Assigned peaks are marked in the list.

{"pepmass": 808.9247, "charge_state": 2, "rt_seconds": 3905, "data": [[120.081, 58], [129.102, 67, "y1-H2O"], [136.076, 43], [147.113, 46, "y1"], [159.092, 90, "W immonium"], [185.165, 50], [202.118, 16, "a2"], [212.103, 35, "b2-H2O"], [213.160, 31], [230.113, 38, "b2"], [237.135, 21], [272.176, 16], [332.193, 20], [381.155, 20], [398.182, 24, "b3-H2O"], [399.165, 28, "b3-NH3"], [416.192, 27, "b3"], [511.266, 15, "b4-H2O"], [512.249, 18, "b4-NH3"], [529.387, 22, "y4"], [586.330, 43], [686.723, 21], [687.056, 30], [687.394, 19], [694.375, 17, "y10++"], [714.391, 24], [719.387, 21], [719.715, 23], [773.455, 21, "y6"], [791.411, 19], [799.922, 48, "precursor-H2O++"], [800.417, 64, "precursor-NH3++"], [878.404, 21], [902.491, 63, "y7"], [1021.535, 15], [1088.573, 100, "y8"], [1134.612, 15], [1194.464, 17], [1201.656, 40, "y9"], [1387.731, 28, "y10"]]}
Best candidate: QTWLWEEDRILK - near certain, 99%
Calculated mass: 1615.8358 Da | Precursor error: -0.6 ppm | Backbone bonds with an ion: 7 of 11 | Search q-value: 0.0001 | From protein: Telomeric repeat-binding factor 1 (Terf1, P70371) | Residues: 368-379 | Taxon: Mus musculus | Observed mass: 1615.835 Da

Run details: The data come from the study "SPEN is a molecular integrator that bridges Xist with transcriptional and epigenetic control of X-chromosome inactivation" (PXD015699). The material is from Mus musculus. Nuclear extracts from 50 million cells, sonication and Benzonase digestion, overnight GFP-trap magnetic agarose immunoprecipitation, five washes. Protease used: trypsin. Instrument: Q Exactive HF-X; fragmentation: HCD.